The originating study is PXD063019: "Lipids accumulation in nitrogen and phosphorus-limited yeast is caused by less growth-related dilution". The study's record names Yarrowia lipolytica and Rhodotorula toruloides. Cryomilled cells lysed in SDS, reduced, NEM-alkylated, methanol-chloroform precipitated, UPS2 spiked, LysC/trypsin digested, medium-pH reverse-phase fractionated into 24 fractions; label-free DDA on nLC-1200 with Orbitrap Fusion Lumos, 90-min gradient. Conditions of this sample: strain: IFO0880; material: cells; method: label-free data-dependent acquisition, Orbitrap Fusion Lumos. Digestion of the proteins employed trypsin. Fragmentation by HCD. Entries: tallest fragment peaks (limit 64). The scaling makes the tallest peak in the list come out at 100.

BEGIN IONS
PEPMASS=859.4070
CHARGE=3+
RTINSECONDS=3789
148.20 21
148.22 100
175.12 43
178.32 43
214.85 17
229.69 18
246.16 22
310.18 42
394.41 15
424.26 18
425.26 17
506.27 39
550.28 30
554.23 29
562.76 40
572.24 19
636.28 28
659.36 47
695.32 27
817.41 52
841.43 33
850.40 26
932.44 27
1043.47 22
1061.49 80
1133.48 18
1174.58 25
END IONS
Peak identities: 175.12 y1, 246.16 y2, 562.76 b10-H2O++, 636.28 b11-H2O++, 659.36 y6, 817.41 y8, 932.44 y9, 1043.47 y10-H2O, 1061.49 y10, 1174.58 y11
Shortlist: {"NISHTQTQMTM[Oxidation]LIEDGTGQIDAR": "50%", "NISHTQTQM[Oxidation]TMLIEDGTGQIDAR": "40%"}
These differ only in where the modification sits.
Observed mass: 2575.199 Da